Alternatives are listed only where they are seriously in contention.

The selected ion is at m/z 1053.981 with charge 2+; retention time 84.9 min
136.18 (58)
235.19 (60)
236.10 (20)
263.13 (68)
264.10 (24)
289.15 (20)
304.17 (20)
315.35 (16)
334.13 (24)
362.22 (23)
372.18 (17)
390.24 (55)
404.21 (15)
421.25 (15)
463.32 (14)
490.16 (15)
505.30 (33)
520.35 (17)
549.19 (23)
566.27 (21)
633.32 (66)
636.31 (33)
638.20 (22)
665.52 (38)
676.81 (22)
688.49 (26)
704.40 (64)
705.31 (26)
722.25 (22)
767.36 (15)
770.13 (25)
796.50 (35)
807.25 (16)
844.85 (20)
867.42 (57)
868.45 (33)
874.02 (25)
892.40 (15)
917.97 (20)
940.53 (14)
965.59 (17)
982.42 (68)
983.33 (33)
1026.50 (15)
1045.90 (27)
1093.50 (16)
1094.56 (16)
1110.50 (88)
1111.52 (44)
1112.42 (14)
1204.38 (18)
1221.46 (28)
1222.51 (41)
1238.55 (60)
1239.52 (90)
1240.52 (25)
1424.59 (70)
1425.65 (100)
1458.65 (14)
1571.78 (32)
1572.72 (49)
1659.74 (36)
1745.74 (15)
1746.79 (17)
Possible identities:
#1 VYVSSFWQQDYAQDTNR (confidence 99%)
Chemical formula: C94H131N25O31
Monoisotopic mass: 2105.9443 Da
Explained intensity: 54%
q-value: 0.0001
Protein: Uncharacterized protein wu:fc22b06 (wu:fc22b06, A0AC58IHX6)
Residues: 692-708
Order not fixed by the main ion series: V1-Y2, N16-R17
Peaks accounted for: 136.18 (immonium Y), 235.19 (a2), 263.13 (b2), 289.15 (y2), 334.13 (a3), 362.22 (b3), 372.18 (y3-H2O), 390.24 (y3), 421.25 (a4), 505.30 (y4), 633.32 (y5), 704.40 (y6), 705.31 (y6 M+1), 867.42 (y7), 868.45 (y7 M+1), 982.42 (y8), 983.33 (y8 M+1), 1093.50 (y9-NH3), 1110.50 (y9), 1111.52 (y9 M+1), 1221.46 (y10-NH3), 1222.51 (b10-H2O), 1238.55 (y10), 1424.59 (y11), 1571.78 (y12), 1745.74 (y14), 1746.79 (y14 M+1)

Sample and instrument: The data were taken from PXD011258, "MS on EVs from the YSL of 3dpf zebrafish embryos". The biological material was derived from Danio rerio. Experimental condition: material: extracellular vesicles. Cleaved with trypsin. The spectra come from LTQ Orbitrap, and fragmentation was by HCD. Expect fragment mass errors of up to 0.5 m/z.